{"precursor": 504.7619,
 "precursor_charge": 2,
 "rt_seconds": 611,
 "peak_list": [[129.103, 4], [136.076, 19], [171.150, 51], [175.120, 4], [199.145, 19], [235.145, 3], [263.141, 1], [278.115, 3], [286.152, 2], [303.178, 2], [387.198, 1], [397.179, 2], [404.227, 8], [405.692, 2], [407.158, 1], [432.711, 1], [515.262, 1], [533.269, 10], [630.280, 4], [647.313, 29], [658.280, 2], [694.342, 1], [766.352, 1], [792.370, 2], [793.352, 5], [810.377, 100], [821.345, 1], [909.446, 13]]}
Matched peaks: 136.08 = imm Y, 171.15 = a2, 175.12 = y1, 199.15 = b2, 235.15 = int VY-CO, 263.14 = int VY, 278.12 = int YN, 286.15 = y2-NH3, 303.18 = y2, 387.20 = y3-NH3, 397.18 = y6-NH3++, 404.23 = y3, 405.69 = y6++, 407.16 = int YNE, 515.26 = y4-H2O, 533.27 = y4, 647.31 = y5, 792.37 = y6-H2O, 793.35 = y6-NH3, 810.38 = y6, 909.45 = y7
Match: VVYNETQR (0.99)
Modifications: none; Molecular formula: C43H69N13O15; Theoretical neutral mass: 1007.5036 Da

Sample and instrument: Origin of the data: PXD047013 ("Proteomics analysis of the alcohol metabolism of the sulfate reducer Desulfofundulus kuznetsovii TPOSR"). Organism(s): Desulfofundulus sp. TPOSR. Experimental condition: strain: TPOSR (DSM 110707); genome: GCF_011393055.1; material: cells; treatment: lactate (20 mM) as electron donor; time: mid-exponential phase. Peptides were generated by digestion with trypsin. Spectra were acquired by HCD fragmentation; the instrument was Orbitrap Exploris 480.